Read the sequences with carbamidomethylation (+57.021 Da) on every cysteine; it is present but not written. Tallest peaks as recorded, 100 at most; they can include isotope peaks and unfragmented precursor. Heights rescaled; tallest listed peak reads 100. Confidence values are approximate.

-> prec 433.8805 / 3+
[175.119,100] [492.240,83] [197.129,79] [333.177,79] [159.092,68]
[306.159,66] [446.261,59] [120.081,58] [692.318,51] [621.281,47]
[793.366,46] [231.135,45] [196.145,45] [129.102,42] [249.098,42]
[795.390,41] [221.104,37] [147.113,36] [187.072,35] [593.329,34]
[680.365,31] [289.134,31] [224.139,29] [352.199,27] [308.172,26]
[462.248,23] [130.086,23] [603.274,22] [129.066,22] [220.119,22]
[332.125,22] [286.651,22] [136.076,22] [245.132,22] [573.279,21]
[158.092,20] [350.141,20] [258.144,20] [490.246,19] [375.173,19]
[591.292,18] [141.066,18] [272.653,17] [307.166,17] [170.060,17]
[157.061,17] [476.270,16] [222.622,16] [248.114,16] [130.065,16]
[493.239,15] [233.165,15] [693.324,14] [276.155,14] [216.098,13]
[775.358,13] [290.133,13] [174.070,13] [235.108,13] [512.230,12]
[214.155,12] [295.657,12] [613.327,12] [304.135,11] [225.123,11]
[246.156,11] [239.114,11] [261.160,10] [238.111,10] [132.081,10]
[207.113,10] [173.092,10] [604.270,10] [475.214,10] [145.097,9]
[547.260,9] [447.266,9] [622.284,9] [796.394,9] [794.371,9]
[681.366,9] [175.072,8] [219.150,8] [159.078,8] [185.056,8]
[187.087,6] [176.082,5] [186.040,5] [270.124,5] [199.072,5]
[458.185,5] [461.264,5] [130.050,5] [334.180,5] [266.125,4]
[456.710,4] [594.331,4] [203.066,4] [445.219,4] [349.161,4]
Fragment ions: 175.119: y1 +R; 306.159: y2 +M; 492.240: y3 +W; 621.281: y4 +E; 692.318: y5 +A; 793.366: y6 +T; 158.092: y1-NH3; 289.134: y2-NH3; 475.214: y3-NH3; 238.111: y3-NH3++; 603.274: y4-H2O; 775.358: y6-H2O; 456.710: y7-H2O++; 224.139: b2-H2O; 225.123: b2-NH3; 352.199: b3-H2O; 490.246: b4-NH3; 245.132: b4-H2O++; 591.292: b5-NH3; 295.657: b5-H2O++; 214.155: a2; 159.092: Imm-W; 307.166: y2 isotope; 493.239: y3 isotope; 622.284: y4 isotope; 693.324: y5 isotope; 794.371: y6 isotope
Call: QLQHTAEWMR
Certainty: 99%
Other candidates: none
Error: +0.5 ppm
Share of listed intensity explained: 36%
Cleavages seen: 6 of 9
Protein match: DUF4139 domain-containing protein (TDE_1089, Q73NR3)
Organism: Treponema denticola
Precursor neutral mass: 1298.620 Da
Order taken from the database: Q1-H4

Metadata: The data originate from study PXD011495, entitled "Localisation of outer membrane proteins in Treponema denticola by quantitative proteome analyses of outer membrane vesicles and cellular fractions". Organism(s): Treponema denticola ATCC 35405. Sample details: strain: ATCC 35405. Peptides were produced with trypsin as the protease. Fragment spectra were generated by HCD and measured on Q Exactive.